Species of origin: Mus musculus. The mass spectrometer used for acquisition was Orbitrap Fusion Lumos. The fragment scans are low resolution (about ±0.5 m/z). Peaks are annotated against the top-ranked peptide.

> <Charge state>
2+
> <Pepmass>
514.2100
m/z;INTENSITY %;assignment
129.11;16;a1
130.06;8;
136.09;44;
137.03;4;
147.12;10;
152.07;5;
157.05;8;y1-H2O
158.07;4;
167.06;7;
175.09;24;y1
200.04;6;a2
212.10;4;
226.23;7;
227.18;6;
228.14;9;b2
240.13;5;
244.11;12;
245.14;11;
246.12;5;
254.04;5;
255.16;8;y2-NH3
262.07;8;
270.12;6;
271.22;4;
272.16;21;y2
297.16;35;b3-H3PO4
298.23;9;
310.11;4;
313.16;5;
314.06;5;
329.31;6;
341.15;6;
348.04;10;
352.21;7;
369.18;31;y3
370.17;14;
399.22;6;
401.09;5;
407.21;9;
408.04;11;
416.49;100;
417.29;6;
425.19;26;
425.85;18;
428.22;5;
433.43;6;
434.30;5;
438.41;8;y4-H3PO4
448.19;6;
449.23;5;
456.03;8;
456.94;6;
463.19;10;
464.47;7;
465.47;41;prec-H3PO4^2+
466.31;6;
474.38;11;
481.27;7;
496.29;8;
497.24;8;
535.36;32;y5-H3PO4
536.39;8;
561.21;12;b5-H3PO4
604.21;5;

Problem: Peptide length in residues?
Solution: It contains 8 residues.

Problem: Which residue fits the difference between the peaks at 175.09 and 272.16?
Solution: Difference 97.07, in line with proline (P) (residue mass 97.05).

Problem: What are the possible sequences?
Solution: RAS[Phospho]PS[Phospho]PPR
Estimated confidence: high, 99%

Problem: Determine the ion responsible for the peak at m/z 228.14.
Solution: Ion: b2. m/z: 228.14. Corresponds to the first 2 residues (RA), charge 1+.